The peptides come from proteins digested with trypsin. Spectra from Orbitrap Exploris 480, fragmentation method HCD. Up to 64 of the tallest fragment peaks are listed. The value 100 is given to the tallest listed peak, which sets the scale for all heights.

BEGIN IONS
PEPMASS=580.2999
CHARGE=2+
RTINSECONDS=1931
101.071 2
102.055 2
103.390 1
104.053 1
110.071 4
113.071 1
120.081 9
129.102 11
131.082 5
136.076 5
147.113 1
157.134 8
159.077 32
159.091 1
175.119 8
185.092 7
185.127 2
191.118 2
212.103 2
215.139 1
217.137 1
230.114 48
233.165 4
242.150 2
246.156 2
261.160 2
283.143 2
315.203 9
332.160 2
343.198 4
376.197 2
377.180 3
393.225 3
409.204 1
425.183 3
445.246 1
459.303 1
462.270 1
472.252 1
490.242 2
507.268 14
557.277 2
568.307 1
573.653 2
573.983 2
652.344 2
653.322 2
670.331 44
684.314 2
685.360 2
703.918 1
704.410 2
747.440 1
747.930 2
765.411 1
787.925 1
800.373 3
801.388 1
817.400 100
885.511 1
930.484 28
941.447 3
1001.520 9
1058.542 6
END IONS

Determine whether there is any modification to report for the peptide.
The answer is no.

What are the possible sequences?
TGAIFYNFAR
Probability correct: 0.99

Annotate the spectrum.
{"120.081": "imm F", "131.082": "a(2)", "136.076": "imm Y", "157.134": "internal AI-CO", "159.077": "b(2)", "175.119": "y(1)", "185.127": "internal AI", "212.103": "b(3)-H2O", "230.114": "b(3)", "233.165": "internal IF-CO", "242.150": "internal GAI", "246.156": "y(2)", "261.160": "internal IF", "315.203": "a(4)", "343.198": "b(4)", "376.197": "y(3)-NH3", "393.225": "y(3)", "409.204": "y(6)++", "425.183": "internal FYN", "472.252": "b(5)-H2O", "490.242": "y(4)-NH3", "507.268": "y(4)", "670.331": "y(5)", "800.373": "y(6)-NH3", "817.400": "y(6)", "930.484": "y(7)", "1001.520": "y(8)", "1058.542": "y(9)"}

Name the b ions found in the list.
b2, b3 and b4.

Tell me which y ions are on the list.
y1, y2, y3, y4, y5, y6, y7, y8 and y9.